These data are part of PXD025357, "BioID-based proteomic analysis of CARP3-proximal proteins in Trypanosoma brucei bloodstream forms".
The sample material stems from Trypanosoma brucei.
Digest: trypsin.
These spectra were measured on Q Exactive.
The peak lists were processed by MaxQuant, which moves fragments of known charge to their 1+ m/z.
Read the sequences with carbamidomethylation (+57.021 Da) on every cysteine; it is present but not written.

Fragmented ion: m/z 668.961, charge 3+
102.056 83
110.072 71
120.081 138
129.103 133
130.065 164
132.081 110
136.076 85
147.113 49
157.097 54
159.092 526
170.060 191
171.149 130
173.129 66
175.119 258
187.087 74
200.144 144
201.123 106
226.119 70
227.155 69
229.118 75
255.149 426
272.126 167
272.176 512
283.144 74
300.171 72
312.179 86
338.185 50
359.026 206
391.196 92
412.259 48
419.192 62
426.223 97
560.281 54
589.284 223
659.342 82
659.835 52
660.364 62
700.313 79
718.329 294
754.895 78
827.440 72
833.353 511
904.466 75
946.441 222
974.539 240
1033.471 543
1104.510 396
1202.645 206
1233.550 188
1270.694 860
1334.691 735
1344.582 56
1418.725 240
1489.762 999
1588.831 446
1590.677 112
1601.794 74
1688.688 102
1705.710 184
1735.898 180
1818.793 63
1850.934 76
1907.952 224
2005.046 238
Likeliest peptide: WLN(+0.98)DNQEASLDEYNHR
Estimated probability: 65%
Could also be: WLNDN(+0.98)QEASLDEYNHR, probability 25%; WLNDNQ(+0.98)EASLDEYNHR, probability 5%
Too few site-determining ions to place the modification firmly.
Matched peaks (top candidate):
* 102.056 = imm. E
* 110.072 = imm. H
* 136.076 = imm. Y
* 159.092 = imm. W
* 175.119 = y1
* 272.176 = a2
* 300.171 = b2
* 312.179 = y2
* 426.223 = y3
* 589.284 = y4
* 700.313 = y5-H2O
* 718.329 = y5
* 833.353 = y6
* 946.441 = y7
* 1033.471 = y8
* 1104.510 = y9
* 1233.550 = y10
* 1344.582 = y11-NH3
* 1590.677 = y13
* 1688.688 = y14-NH3
* 1705.710 = y14
* 1818.793 = y15